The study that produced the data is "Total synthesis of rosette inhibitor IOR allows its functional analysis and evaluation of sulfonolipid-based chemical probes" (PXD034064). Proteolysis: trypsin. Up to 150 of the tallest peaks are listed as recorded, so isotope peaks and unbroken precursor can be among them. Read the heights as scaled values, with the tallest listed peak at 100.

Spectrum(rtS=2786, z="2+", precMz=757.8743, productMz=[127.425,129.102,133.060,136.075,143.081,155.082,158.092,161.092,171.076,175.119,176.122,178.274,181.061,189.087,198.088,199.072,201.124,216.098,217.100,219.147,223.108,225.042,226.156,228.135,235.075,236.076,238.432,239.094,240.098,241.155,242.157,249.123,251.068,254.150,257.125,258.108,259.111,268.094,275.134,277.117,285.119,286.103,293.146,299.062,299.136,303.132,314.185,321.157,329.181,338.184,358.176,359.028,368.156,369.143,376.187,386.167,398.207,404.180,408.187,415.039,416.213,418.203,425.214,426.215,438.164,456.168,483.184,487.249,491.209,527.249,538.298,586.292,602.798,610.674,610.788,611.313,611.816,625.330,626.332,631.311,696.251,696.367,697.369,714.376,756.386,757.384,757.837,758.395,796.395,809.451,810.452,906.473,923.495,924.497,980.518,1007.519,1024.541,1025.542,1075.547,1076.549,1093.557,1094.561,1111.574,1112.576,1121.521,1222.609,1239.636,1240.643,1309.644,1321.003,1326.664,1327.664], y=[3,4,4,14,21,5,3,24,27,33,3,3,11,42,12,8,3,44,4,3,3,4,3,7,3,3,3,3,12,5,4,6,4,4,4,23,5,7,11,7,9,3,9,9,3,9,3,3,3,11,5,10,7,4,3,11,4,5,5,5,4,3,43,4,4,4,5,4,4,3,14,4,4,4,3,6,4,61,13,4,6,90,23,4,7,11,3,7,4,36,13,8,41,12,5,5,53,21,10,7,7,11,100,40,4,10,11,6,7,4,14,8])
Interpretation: STSQSTNLASISYR
Confidence in the match: almost certain, 99%
Other possibilities: nothing close
PTMs: none | Molecular formula: C62H103N19O25 | Explained intensity: 74% | Backbone bonds with an ion: 12 of 13 | Protein match: TonB-dependent receptor (GCM10007049_11490, A0A918PRL7) | Location: 338-351 | Observed mass: 1513.734 Da
Peak annotations: 175.119 (y1), 338.184 (y2), 425.214 (y3), 538.298 (y4), 625.330 (y5), 696.367 (y6), 809.451 (y7), 923.495 (y8), 1024.541 (y9), 1111.574 (y10), 1239.636 (y11), 1326.664 (y12), 189.087 (b2), 404.180 (b4), 491.209 (b5), 158.092 (y1-NH3), 321.157 (y2-NH3), 408.187 (y3-NH3), 906.473 (y8-NH3), 1007.519 (y9-NH3), 1093.557 (y10-H2O), 1222.609 (y11-NH3), 611.313 (y11-H2O++), 1309.644 (y12-NH3), 171.076 (b2-H2O), 258.108 (b3-H2O), 386.167 (b4-H2O), 161.092 (a2), 198.088 (int SQ-H2O), 201.124 (int SI), 216.098 (int SQ), 228.135 (int NL), 285.119 (int SQS-H2O), 303.132 (int SQS), 329.181 (int TNL), 416.213 (int STNL), 136.075 (immonium Y), 176.122 (y1 isotope), 217.100 (int SQ isotope), 259.111 (b3-H2O isotope), 426.215 (y3 isotope), 611.816 (y11-H2O++ isotope), 626.332 (y5 isotope), 697.369 (y6 isotope), 810.452 (y7 isotope), 924.497 (y8 isotope), 1025.542 (y9 isotope), 1112.576 (y10 isotope), 1240.643 (y11 isotope), 1327.664 (y12 isotope)